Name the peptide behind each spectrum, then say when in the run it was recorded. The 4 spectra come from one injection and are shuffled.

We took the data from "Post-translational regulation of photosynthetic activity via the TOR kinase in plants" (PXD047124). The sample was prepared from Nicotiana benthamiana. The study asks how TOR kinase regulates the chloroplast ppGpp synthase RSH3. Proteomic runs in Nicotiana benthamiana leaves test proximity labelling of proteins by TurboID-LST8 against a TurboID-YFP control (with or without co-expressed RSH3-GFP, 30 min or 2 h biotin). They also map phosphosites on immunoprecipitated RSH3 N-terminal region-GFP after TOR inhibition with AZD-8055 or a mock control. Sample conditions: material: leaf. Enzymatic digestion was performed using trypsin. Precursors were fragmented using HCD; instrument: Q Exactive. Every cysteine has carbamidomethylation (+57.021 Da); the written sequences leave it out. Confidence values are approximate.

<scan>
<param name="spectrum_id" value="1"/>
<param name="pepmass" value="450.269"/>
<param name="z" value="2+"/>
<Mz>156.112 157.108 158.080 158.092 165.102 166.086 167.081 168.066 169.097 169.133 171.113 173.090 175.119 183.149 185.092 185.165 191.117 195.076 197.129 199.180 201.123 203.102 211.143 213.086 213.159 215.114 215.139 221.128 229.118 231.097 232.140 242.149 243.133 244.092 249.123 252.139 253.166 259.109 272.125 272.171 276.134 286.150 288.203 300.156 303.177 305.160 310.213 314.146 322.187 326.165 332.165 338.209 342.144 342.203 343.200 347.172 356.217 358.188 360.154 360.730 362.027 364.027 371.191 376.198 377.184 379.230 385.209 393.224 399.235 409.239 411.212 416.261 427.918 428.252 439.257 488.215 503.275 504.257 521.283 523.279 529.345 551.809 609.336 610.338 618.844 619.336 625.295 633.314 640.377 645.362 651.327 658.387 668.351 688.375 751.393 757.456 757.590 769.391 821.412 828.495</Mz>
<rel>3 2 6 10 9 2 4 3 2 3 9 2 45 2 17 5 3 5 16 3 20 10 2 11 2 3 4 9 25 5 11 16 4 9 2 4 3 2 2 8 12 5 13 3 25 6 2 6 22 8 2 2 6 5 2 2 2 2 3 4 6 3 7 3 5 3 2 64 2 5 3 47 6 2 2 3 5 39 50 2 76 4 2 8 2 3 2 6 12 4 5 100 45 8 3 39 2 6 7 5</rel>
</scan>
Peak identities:
175.119,y1 +R
232.140,y2 +G
303.177,y3 +A
416.261,y4 +L
529.345,y5 +L
658.387,y6 +E
757.456,y7 +V
379.230,y7++
828.495,y8 +A
242.149,b3 +AAV
371.191,b4 +E
157.108,y1-H2O
158.092,y1-NH3
215.114,y2-NH3
286.150,y3-NH3
399.235,y4-NH3
640.377,y6-H2O
343.200,a4
300.156,AVE internal
338.209,ELL-H2O internal
342.203,VEL internal
356.217,ELL internal
Ranking: {"AAVELLAGR": "99%"}
Eluted at 21.9 min

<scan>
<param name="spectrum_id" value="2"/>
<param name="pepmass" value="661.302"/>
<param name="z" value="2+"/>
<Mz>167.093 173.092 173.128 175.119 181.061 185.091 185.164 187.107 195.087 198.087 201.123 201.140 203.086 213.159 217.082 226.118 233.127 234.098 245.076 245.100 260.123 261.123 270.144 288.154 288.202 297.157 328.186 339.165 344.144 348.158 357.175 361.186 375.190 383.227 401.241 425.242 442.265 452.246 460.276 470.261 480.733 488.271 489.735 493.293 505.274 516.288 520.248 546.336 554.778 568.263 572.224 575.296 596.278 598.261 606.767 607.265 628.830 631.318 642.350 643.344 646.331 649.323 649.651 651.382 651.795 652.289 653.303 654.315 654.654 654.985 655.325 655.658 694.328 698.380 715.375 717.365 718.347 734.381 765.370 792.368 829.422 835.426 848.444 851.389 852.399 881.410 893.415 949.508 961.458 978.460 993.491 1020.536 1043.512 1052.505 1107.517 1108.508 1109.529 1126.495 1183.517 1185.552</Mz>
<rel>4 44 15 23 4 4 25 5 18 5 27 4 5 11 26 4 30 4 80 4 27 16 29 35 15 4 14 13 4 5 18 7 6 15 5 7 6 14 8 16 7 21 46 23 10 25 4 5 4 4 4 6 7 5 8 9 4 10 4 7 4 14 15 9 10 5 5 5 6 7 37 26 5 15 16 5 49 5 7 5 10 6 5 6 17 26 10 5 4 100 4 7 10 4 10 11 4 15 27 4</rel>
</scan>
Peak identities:
175.119,y1 +R
288.202,y2 +L
516.288,y5 +GNG
631.318,y6 +N[Deamidated]
718.347,y7 +S
881.410,y8 +Y
978.460,y9 +P
489.735,y9++
245.076,b2 +DE
344.144,b3 +V
480.733,y9-H2O++
217.082,a2
Ranking: {"DEVPYSN[Deamidated]GNGLR": "98%"}
Eluted at 21.6 min

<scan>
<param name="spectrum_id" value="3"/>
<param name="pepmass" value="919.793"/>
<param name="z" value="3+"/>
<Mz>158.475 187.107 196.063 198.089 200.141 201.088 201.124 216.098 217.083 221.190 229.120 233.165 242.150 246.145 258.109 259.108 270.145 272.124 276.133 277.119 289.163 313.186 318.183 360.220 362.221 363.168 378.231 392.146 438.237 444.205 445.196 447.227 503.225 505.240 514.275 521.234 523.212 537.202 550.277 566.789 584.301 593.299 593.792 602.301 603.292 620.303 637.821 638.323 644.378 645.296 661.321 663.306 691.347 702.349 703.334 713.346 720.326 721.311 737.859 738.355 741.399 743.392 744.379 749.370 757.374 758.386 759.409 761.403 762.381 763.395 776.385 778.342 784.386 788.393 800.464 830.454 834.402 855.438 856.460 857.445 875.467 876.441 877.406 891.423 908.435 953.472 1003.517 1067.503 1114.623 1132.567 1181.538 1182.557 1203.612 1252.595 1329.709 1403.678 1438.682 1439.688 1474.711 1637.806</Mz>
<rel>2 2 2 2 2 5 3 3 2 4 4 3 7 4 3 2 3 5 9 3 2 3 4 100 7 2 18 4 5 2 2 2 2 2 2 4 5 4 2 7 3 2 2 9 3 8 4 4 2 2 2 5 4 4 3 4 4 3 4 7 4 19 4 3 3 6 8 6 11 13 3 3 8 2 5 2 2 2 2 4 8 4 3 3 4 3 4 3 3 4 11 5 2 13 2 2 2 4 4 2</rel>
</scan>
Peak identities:
246.145,y2 +NL
908.435,y8
276.133,b2 +FQ
363.168,b3 +S
521.234,b5 +SA
620.303,b6 +V
691.347,b7 +A
762.381,b8 +A
875.467,b9 +L
1003.517,b10 +Q
1132.567,b11 +E
1203.612,b12 +A
1403.678,b14 +AE
1474.711,b15 +A
1637.806,b16 +Y
229.120,y2-NH3
444.205,y4-H2O
445.196,y4-NH3
720.326,y6-H2O
721.311,y6-NH3
834.402,y7-NH3
891.423,y8-NH3
259.108,b2-NH3
503.225,b5-H2O
602.301,b6-H2O
744.379,b8-H2O
857.445,b9-H2O
242.150,AVA internal
272.124,EAA internal
313.186,ALQ internal
318.183,GLF internal
392.146,FED internal
447.227,GLFE internal
Ranking: {"FQSSAVAALQEAAEAYLVGLFEDTNL": "99%"}
Eluted at 66.5 min

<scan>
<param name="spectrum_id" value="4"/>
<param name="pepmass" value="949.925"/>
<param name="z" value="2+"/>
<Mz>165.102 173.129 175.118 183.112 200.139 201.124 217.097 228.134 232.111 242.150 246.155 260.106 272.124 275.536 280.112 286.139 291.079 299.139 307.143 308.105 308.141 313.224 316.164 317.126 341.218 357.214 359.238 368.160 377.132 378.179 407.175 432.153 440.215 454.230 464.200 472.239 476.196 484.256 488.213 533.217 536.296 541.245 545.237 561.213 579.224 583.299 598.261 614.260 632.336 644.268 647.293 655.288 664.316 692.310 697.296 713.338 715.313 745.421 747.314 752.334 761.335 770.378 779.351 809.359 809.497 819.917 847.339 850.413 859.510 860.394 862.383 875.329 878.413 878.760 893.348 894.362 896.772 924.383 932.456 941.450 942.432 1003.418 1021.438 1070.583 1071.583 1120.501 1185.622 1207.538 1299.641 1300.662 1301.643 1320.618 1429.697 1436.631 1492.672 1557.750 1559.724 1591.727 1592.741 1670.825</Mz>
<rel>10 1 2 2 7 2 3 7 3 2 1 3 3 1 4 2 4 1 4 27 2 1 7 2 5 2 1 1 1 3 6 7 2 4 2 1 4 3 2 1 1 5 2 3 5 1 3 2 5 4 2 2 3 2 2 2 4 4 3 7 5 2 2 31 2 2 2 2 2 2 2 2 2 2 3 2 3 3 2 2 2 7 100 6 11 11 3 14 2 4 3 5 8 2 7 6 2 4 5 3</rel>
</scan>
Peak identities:
307.143,y2 +CK
378.179,y3 +A
541.245,y4 +Y
598.261,y5 +G
655.288,y6 +G
752.334,y7 +P
809.359,y8 +G
924.383,y9 +D
1021.438,y10 +P
1120.501,y11 +V
1207.538,y12 +S
1320.618,y13 +L
1492.672,y15 +GD
1591.727,y16 +V
308.105,b2 +FC
407.175,b3 +V
464.200,b4 +G
579.224,b5 +D
692.310,b6 +L
779.351,b7 +S
878.413,b8 +V
1003.418,y10-H2O
561.213,b5-H2O
761.335,b7-H2O
860.394,b8-H2O
280.112,a2
850.413,a8
173.129,LS-CO internal
183.112,LS-H2O internal
201.124,LS internal
232.111,CV-CO internal
260.106,CV internal
272.124,VGD internal
286.139,GDL internal
317.126,CVG internal
432.153,CVGD internal
1592.741,y16 isotope
Ranking: {"FCVGDLSVPDGPGGYACK": "99%"}
Eluted at 36.0 min